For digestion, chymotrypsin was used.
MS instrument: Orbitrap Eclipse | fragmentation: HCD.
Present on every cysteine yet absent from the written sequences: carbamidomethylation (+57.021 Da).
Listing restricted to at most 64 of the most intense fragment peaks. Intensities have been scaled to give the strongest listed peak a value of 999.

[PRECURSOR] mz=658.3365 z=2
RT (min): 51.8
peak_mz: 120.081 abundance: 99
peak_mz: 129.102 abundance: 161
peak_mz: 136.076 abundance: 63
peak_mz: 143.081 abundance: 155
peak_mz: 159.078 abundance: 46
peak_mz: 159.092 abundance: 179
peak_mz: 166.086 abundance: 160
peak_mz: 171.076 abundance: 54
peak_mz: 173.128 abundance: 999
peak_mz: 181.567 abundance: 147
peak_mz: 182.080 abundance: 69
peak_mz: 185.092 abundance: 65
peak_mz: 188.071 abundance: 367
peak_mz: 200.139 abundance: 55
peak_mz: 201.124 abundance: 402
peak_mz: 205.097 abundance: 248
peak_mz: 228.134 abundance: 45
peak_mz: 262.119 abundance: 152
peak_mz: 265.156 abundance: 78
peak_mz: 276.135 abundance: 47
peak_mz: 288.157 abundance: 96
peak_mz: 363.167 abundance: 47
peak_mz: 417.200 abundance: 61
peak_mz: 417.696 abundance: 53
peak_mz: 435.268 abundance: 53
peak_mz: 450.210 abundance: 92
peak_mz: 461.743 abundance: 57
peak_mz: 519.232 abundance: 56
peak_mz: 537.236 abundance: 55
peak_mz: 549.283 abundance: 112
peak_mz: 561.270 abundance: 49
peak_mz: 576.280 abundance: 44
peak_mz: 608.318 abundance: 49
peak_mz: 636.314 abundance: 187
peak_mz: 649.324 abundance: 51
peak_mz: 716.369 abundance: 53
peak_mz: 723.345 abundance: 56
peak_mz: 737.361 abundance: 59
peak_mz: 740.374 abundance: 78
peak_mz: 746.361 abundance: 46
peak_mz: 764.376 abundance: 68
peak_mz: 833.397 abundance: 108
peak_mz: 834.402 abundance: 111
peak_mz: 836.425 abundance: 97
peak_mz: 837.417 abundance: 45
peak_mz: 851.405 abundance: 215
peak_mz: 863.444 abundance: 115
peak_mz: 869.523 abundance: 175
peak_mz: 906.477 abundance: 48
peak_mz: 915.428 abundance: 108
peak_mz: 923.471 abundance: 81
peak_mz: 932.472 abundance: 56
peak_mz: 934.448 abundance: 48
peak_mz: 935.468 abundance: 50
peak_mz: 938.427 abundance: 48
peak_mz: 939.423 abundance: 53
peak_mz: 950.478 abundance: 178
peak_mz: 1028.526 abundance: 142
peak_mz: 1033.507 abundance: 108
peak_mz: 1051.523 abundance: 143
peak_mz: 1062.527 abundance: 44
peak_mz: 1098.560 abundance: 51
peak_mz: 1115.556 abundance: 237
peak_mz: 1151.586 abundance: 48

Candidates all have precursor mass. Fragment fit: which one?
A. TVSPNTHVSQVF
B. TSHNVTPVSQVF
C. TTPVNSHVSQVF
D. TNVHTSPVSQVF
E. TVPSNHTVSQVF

The answer is TVSPNTHVSQVF, option A.

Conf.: 99%
Fragment ions: F immonium = 120.081, y1 = 166.086, a2 = 173.128, b2 = 201.124, y2 = 265.156, b3 = 288.157, internal PNTH = 450.210, y10-18^2+ = 549.283, internal PNTHVS = 636.314, precursor-18^2+ = 649.324, y6 = 716.369, b7 = 737.361, b8 = 836.425, b9 = 923.471, y9 = 1028.526, b10-18 = 1033.507, b10 = 1051.523, y10 = 1115.556